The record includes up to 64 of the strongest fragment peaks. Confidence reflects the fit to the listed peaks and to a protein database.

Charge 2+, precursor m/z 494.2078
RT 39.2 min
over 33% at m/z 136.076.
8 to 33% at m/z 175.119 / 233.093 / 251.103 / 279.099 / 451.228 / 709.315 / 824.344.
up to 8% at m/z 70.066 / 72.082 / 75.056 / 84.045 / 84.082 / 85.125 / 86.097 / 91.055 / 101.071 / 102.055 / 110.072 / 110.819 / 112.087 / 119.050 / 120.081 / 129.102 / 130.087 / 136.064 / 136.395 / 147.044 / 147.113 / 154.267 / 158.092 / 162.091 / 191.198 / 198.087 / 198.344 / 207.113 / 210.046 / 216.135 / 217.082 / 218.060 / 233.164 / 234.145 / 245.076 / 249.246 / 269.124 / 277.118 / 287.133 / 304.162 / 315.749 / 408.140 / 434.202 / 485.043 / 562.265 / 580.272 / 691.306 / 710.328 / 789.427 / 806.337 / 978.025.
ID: YDEEFER, near certain
PTMs: none
Chemical formula: C43H58N10O17
Calculated monoisotopic mass: 986.3981 Da
Mass error: +2.9 ppm
Bond coverage: 6 of 6
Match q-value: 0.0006
Protein match: ERGIC-53-like protein (ile-1, G5EDE8)
Species: Caenorhabditis elegans
Order taken from the database: none
Explained peaks:
m/z 84.045: imm E-H2O
m/z 102.055: imm E
m/z 112.087: imm R-NH3
m/z 120.081: imm F
m/z 136.076: imm Y
m/z 158.092: y1-NH3
m/z 175.119: y1
m/z 217.082: internal DE-CO
m/z 245.076: internal DE
m/z 251.103: a2
m/z 277.118: internal EF
m/z 279.099: b2
m/z 287.133: y2-NH3
m/z 304.162: y2
m/z 408.140: b3
m/z 434.202: y3-NH3
m/z 451.228: y3
m/z 562.265: y4-H2O
m/z 580.272: y4
m/z 691.306: y5-H2O
m/z 709.315: y5
m/z 806.337: y6-H2O
m/z 824.344: y6

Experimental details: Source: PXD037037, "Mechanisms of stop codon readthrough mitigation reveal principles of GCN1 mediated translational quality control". Species listed for the study: Caenorhabditis elegans and Homo sapiens. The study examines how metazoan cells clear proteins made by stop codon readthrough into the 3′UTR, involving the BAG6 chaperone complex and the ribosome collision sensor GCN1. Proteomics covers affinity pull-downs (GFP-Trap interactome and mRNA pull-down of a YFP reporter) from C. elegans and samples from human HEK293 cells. The digest was prepared with trypsin. Run on Q Exactive HF, fragmented with HCD.